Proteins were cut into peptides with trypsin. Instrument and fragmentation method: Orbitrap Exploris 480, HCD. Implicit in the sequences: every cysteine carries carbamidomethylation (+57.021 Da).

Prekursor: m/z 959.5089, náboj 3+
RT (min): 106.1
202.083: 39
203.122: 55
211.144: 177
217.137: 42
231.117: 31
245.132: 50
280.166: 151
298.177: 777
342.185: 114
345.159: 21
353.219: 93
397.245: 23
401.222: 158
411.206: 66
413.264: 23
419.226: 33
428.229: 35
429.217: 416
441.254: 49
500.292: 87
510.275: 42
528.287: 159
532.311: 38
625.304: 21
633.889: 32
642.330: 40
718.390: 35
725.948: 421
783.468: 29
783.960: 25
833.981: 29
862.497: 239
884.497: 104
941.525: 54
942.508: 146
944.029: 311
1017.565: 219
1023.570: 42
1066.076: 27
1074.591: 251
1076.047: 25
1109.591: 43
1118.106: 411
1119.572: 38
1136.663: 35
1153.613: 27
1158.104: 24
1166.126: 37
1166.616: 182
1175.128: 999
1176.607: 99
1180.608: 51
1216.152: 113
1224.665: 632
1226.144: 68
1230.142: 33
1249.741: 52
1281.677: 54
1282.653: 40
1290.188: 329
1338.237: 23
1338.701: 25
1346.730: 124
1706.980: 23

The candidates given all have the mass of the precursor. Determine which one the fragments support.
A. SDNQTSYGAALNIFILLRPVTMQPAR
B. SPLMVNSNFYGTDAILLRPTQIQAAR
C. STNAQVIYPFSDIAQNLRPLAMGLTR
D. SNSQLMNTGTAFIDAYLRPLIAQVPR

Choice B, SPLMVNSNFYGTDAILLRPTQIQAAR. Matched b and y ions per candidate: 1 for A, 18 for B, 0 for C and 2 for D.

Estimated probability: 0.99
Fragment ions: 884.497 (y8); 633.889 (y11++); 725.948 (y13++); 783.468 (y14++); 833.981 (y15++); 862.497 (y16++); 944.029 (y17++); 1017.565 (y18++); 1074.591 (y19++); 1118.106 (y20++); 1175.128 (y21++); 1224.665 (y22++); 1290.188 (y23++); 1346.730 (y24++); 298.177 (b3); 429.217 (b4); 528.287 (b5); 642.330 (b6); 428.229 (y4-NH3); 1023.570 (y9-NH3); 1136.663 (y10-NH3); 1249.741 (y11-NH3); 1706.980 (y16-NH3); 1066.076 (y19-NH3++); 1109.591 (y20-NH3++); 1166.126 (y21-H2O++); 1166.616 (y21-NH3++); 1216.152 (y22-NH3++); 1281.677 (y23-NH3++); 280.166 (b3-H2O); 411.206 (b4-H2O); 510.275 (b5-H2O); 625.304 (b6-NH3); 401.222 (a4); 500.292 (a5); 202.083 (internal NS); 203.122 (internal MV-CO); 211.144 (internal PL); 217.137 (internal LM-CO); 231.117 (internal MV); 245.132 (internal LM); 342.185 (internal PLM); 345.159 (internal MVN); 441.254 (internal PLMV)